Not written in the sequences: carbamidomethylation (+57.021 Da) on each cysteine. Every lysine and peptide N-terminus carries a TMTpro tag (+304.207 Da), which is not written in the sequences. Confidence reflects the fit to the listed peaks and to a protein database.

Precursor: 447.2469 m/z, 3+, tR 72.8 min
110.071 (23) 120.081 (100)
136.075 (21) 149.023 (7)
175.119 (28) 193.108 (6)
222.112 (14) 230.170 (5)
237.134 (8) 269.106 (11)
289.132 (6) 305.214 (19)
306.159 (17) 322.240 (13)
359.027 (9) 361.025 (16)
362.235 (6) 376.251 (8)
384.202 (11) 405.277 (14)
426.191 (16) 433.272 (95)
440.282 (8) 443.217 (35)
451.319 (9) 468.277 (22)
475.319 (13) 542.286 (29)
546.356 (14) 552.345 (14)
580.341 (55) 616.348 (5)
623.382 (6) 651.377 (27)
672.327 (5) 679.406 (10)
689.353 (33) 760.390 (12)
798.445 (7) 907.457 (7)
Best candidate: QFAFVHMR
Match confidence: 0.99
Elemental formula: C56[13C]7H95N15[15N]2O13S; Intensity explained: 78%; Bonds covered: 7 of 7; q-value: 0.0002
Peak annotations: {"110.071": "imm. H", "120.081": "imm. F", "175.119": "y1", "222.112": "y3^2+", "237.134": "internal VH", "269.106": "internal HM", "289.132": "y2-17", "305.214": "tag ion", "306.159": "y2", "384.202": "internal FVH", "405.277": "a1", "426.191": "y3-17", "433.272": "b1", "443.217": "y3", "542.286": "y4", "552.345": "a2", "580.341": "b2", "623.382": "a3", "651.377": "b3", "672.327": "y5-17", "689.353": "y5", "760.390": "y6", "798.445": "b4", "907.457": "y7"}

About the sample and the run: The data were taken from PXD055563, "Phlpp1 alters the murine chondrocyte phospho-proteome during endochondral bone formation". Taxonomy: Mus musculus. Sample conditions: material: chondrocytes; extract: total protein (unenriched); fraction: 03. Peptides were generated by digestion with trypsin. Acquisition was done on Orbitrap Fusion Lumos.